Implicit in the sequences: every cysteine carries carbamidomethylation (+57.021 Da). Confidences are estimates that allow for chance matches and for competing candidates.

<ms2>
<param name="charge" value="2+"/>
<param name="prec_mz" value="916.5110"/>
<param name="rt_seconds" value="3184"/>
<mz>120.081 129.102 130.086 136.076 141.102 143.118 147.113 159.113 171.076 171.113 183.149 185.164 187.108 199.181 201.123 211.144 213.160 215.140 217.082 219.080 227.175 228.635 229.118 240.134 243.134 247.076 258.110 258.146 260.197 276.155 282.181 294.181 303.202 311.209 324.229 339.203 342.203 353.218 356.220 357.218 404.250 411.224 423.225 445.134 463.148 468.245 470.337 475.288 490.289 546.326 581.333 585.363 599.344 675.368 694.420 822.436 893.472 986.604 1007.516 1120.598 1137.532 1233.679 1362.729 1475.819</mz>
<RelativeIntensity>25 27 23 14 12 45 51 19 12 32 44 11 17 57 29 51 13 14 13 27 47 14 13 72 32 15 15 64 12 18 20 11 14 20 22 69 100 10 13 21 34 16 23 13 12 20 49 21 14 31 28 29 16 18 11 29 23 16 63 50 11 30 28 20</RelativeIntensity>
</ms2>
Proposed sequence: GLSVLELINAFEAATGVK
Probability: 99%
PTMs: none | Molecular formula: C83H138N20O26 | Calculated monoisotopic mass: 1831.0091 Da | Precursor error: -0.9 ppm | Explained intensity: 69% | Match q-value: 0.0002 | Observed mass: 1831.007 Da
Marked peaks:
147.113,y1
303.202,y3
404.250,y4
475.288,y5
546.326,y6
675.368,y7
822.436,y8
893.472,y9
1007.516,y10
1120.598,y11
1233.679,y12
1362.729,y13
1475.819,y14
171.113,b2
258.146,b3
357.218,b4
599.344,b6
129.102,y1-H2O
130.086,y1-NH3
240.134,b3-H2O
339.203,b4-H2O
581.333,b6-H2O
694.420,b7-H2O
143.118,a2
159.113,SV-CO internal
185.164,VL-CO internal
187.108,SV internal
199.181,LI-CO internal
201.123,LS internal
213.160,VL internal
215.140,LE-CO internal
227.175,LI internal
243.134,LE internal
342.203,VLE internal
356.220,LEL internal
120.081,imm(F)

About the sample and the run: The proteins had been digested by trypsin. Note that the data were acquired on Q Exactive HF with HCD fragmentation.